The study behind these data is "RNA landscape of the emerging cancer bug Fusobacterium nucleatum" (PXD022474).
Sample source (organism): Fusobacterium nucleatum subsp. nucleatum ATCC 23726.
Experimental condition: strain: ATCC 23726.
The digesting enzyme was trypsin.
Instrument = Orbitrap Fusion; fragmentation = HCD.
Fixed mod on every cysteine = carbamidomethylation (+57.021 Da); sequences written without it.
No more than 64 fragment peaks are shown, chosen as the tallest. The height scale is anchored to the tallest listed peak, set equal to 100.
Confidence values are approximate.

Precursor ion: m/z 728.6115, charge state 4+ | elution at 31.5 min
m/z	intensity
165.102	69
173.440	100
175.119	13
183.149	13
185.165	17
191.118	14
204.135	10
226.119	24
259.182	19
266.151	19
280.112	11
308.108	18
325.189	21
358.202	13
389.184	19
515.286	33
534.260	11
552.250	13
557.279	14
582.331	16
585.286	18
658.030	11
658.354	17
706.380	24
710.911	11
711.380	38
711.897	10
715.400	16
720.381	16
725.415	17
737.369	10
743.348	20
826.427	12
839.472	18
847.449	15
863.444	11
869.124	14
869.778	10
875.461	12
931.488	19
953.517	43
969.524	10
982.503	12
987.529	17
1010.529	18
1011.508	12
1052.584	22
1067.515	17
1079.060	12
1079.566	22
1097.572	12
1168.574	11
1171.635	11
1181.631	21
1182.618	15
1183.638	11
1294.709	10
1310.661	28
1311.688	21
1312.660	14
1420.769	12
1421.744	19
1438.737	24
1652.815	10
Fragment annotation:
y1 +R: 175.119
y4 +FFL: 582.331
y5 +E: 711.380
y6 +K: 839.472
y7 +N: 953.517
y8 +V: 1052.584
y9 +E: 1181.631
y10 +E: 1310.661
y11 +Q: 1438.737
y13^2 +NV: 826.427
y15^2 +PI: 931.488
y17^2 +GT: 1010.529
y18^2 +H: 1079.060
b2 +FC: 308.108
a2: 280.112
PIN internal: 325.189
y18^2+i: 1079.566
Call: FCGGGYLHGTPINVQEEVNKEFFLR [99%]
Elemental formula: C132H195N35O38S | Theoretical neutral mass: 2910.4123 Da | Error: +1.6 ppm | Intensity explained: 30% | Residues the ladder does not order: F1-C2, G3-L7, G9-T10, P11-I12, N13-V14, F22-L24